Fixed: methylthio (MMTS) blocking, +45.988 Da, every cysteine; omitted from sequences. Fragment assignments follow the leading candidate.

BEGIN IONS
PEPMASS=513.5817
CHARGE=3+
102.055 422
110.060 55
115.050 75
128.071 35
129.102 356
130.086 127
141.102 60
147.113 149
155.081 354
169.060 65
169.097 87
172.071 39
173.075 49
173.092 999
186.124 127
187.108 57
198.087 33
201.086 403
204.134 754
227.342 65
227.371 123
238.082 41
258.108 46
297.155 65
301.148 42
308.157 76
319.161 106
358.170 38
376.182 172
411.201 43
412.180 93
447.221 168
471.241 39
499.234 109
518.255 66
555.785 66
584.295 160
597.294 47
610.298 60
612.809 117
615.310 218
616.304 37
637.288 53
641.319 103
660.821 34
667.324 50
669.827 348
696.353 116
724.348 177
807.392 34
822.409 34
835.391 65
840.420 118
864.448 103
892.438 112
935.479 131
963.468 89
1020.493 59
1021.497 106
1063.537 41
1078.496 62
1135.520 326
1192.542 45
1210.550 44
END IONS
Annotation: 147.113 y1, 204.134 y2, 319.161 y3, 376.182 y4, 447.221 y5, 518.255 y6, 615.310 y7, 308.157 y7(2+), 840.420 y10, 555.785 y13(2+), 584.295 y14(2+), 612.809 y15(2+), 641.319 y16(2+), 669.827 y17(2+), 201.086 b2, 258.108 b3, 129.102 y1-18, 130.086 y1-17, 186.124 y2-18, 187.108 y2-17, 301.148 y3-18, 358.170 y4-18, 597.294 y7-18, 822.409 y10-18, 660.821 y17-18(2+), 173.092 a2, 115.050 int GG, 141.102 int AP-28, 155.081 int PG, 169.097 int AP, 172.071 int GGG, 297.155 int GAPA, 412.180 int PAAGD, 102.055 immonium E
Candidates:
  AEGGGGGGRPGAPAAGDGK (0.99)
Mods: none
Chemical formula: C61H99N23O24
Bonds covered: 13 of 18
Protein: Heterogeneous nuclear ribonucleoprotein U (HNRNPU, Q00839)
Order not fixed by the main ion series: A1-E2, G7-R9, P10-A12

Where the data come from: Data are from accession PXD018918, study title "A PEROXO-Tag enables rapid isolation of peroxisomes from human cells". Sample organism: Homo sapiens. Experimental condition: strain: HEK293T; material: whole-cell lysate; extract: none (whole-cell digest); pool: Control-PEROXO and HA-PEROXO cells combined, high pH fractionated. The proteins underwent trypsin digestion. Spectrometer: Q Exactive HF-X.